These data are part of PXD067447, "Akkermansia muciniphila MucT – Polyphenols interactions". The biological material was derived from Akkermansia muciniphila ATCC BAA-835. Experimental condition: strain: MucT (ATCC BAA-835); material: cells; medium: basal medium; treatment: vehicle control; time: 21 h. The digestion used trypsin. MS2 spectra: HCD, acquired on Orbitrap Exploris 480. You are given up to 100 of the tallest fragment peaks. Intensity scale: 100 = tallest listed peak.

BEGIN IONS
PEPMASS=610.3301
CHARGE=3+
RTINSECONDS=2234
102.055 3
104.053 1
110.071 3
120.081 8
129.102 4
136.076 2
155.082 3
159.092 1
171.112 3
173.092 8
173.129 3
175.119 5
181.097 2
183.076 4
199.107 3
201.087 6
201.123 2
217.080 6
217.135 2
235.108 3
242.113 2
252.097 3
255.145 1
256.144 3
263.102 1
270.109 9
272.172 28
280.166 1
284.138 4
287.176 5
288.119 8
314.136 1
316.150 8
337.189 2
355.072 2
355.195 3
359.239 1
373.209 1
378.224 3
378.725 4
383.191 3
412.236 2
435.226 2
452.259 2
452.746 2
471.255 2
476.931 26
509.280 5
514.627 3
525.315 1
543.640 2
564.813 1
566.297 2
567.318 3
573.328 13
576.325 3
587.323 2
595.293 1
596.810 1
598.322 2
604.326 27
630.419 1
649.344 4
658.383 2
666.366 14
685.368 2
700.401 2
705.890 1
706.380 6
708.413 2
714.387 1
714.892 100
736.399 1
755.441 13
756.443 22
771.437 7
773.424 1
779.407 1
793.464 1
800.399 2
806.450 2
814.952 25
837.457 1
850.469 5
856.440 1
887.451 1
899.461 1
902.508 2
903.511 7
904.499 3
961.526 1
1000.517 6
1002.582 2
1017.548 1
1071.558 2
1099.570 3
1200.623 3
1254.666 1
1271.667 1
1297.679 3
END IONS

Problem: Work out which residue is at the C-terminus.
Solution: Arginine, written R.

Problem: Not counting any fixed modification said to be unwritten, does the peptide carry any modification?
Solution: Modifications to report: none.

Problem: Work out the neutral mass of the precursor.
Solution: It is 1827.968 Da, since (m/z − 1.00728) × 3 gives that value.

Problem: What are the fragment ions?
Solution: a1 = 102.055; M immonium = 104.053; W immonium = 159.092; a2 = 173.092; int SL-CO = 173.129; y1 = 175.119; b2-H2O = 183.076; b2 = 201.087; int SL = 201.123; int PW-CO = 256.144; b3-H2O = 270.109; int PW = 284.138; y4^2+ = 287.176; b3 = 288.119; b4-H2O = 383.191; int PWK = 412.236; y8^2+ = 509.280; y12^3+ = 514.627; int LPWK = 525.315; y13^3+ = 543.640; y9-NH3^2+ = 564.813; y14^3+ = 567.318; y9^2+ = 573.328; p-H2O^3+ = 604.326; y10^2+ = 666.366; b12^2+ = 685.368; y11-H2O^2+ = 705.890; y11-NH3^2+ = 706.380; y11^2+ = 714.892; y12^2+ = 771.437; y6 = 773.424; y13^2+ = 814.952; y14^2+ = 850.469; y8-NH3 = 1000.517; y8 = 1017.548

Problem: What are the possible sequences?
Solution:
1. EASLPWKLMAELRER [99%]
Apparently also in the isolation window: TDVFPALDLAR (2+, m/z 609.33): b2 = 217.080; b3 = 316.150; y3 = 359.239; y6 = 658.383; y7 = 755.441; y8 = 902.508